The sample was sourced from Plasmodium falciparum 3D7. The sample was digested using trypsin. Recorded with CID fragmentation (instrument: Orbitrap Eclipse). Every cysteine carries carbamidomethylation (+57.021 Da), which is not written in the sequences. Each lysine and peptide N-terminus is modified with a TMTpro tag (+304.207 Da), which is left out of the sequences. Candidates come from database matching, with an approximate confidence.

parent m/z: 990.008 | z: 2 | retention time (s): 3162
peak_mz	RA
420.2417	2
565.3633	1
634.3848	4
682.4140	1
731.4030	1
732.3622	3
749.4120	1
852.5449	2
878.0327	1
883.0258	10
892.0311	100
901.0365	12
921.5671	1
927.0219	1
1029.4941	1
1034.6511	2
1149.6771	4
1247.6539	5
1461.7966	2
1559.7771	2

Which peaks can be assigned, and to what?
565.3633,y2+
732.3622,y3+
1559.7771,y7+
420.2417,b1+
852.5449,b2+
1247.6539,b5+
634.3848,y3-H3PO4+
749.4120,y4-H3PO4+
1029.4941,y6-H3PO4+
1461.7966,y7-H3PO4+
731.4030,y7-H3PO4++
921.5671,b3-H3PO4+
1034.6511,b4-H3PO4+
1149.6771,b5-H3PO4+

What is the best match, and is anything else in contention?
DKS[Phospho]IDS[Phospho]NK [very high]